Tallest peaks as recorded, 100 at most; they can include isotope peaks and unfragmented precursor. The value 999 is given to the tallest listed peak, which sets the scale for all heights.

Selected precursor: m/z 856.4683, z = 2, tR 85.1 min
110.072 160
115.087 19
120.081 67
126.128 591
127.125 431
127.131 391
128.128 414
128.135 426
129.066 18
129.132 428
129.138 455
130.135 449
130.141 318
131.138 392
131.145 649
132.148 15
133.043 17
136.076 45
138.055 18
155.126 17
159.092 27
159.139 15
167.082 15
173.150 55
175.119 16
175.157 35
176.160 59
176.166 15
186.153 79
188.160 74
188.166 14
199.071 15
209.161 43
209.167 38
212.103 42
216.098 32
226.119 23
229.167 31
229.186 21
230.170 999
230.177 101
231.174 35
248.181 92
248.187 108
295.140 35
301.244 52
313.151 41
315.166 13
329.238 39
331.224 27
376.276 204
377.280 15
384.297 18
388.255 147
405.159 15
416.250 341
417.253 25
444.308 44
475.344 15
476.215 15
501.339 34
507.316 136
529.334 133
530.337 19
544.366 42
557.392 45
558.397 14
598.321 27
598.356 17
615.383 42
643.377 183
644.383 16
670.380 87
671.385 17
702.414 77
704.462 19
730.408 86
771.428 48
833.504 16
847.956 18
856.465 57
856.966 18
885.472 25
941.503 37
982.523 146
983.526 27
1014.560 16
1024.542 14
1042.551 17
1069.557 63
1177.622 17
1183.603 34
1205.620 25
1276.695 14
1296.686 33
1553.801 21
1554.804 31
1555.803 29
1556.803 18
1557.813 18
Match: (+229.16)-WLNSPNTYMK(+229.16) (0.99)
Matched intensity: 83%
Backbone bonds with an ion: 9 of 9
Protein: Gamma-adducin (ADD3, Q9UEY8)
Protein positions: 439-448
Taxon: Homo sapiens
Residues whose order the peaks leave open: none
Marked peaks:
126.13 tag reporter
127.13 tag reporter
127.13 tag reporter
128.13 tag reporter
128.14 tag reporter
129.13 tag reporter
129.14 tag reporter
130.14 tag reporter
130.14 tag reporter
131.14 tag reporter
131.15 tag reporter
132.15 tag reporter M+1
136.08 imm. Y
159.09 imm. W
230.17 intact tag
231.17 intact tag M+1
295.14 PNT-18 internal
313.15 PNT internal
315.17 LNS internal
376.28 y1
377.28 y1 M+1
388.26 a1
416.25 b1
417.25 b1 M+1
476.22 PNTY internal
501.34 a2
507.32 y2
529.33 b2
530.34 b2 M+1
615.38 a3
643.38 b3
644.38 b3 M+1
670.38 y3
671.39 y3 M+1
702.41 a4
730.41 b4
771.43 y4
847.96 p-17^2
856.47 p^2
856.97 p^2 M+1
885.47 y5
941.50 b6
982.52 y6
983.53 y6 M+1
1014.56 a7
1024.54 b7-18
1042.55 b7
1069.56 y7
1177.62 a8
1183.60 y8
1205.62 b8
1296.69 y9

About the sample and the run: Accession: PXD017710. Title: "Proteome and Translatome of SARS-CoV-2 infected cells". The sample was sourced from Homo sapiens. The sample: run type: fraction series; material: cells; fraction: 8. Peptides were generated by digestion with trypsin. Fragmentation was carried out by HCD, with Q Exactive HF as the instrument.